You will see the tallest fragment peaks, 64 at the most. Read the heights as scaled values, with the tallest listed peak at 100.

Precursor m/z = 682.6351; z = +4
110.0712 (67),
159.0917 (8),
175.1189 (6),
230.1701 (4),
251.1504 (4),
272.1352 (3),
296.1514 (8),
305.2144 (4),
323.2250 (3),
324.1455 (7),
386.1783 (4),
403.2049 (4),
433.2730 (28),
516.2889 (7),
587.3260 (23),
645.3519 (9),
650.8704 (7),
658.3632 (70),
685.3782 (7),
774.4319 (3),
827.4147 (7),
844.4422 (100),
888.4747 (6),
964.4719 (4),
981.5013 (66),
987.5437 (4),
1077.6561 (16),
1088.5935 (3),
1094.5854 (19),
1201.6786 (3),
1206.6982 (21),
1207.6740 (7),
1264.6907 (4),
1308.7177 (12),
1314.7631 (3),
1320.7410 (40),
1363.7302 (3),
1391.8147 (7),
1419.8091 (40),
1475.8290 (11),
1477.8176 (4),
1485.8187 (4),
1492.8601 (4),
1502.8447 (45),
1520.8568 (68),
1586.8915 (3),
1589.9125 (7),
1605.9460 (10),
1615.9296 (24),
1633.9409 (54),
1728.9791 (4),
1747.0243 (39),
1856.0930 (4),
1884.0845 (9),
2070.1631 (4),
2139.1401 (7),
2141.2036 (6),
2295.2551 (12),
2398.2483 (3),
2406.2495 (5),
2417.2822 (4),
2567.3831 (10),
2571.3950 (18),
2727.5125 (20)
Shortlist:
- [+304.2071]-QPDK[+304.2071]ENVTLLHWAAINNR [99%]
Modified residues: a TMTpro tag on the N-terminus and a TMTpro tag on K4 | Explained intensity: 89% | Bond coverage: 15 of 17 | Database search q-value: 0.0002 | Protein: Palmitoyltransferase ZDHHC17 (Zdhhc17, E9PTT0) | Location: 75-92 | Taxon: Rattus norvegicus | Measured neutral mass: 2726.511 Da | Stretches of unproven order: P2-D3
Annotated peaks: 844.4422 = y7+ | 658.3632 = y6+ | 1520.8568 = b8+ | 110.0712 = immonium H | 981.5013 = y8+ | 1633.9409 = b9+ | 1502.8447 = b8-H2O+ | 1419.8091 = b7+ | 1320.7410 = b6+ | 1747.0243 = b10+ | 433.2730 = b1+ | 1615.9296 = b9-H2O+ | 587.3260 = y5+ | 1206.6982 = b5+ | 2727.5125 = parent+ | 1094.5854 = y9+ | 1077.6561 = b4+ | 2295.2551 = y17+ | 1308.7177 = y11+ | 1605.9460 = a9+ | 1884.0845 = b11+ | 645.3519 = b3+ | 159.0917 = immonium W | 296.1514 = internal HW-CO | 1391.8147 = a7+ | 1207.6740 = y10+ | 516.2889 = y4+ | 827.4147 = y7-NH3+ | 324.1455 = internal HW | 2141.2036 = b13+ | 175.1189 = y1+ | 888.4747 = internal PDK[+304.2071]EN | 987.5437 = internal PDK[+304.2071]ENV | 305.2144 = tag ion | 251.1504 = internal LH | 1856.0930 = a11+ | 964.4719 = y8-NH3+ | 1492.8601 = a8+ | 386.1783 = y3-NH3+ | 403.2049 = y3+ | 2070.1631 = b12+ | 774.4319 = internal PDK[+304.2071]E | 272.1352 = y2-NH3+

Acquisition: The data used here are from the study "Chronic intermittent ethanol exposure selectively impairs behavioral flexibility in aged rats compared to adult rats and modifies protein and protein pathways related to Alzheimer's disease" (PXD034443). The biological material was derived from Rattus norvegicus. The sample: material: hippocampus; time: young adult (8 weeks old at start); tmt mix: ethanol gavage and water gavage rats; fraction: 10. Enzyme: trypsin. Acquired on Q Exactive HF.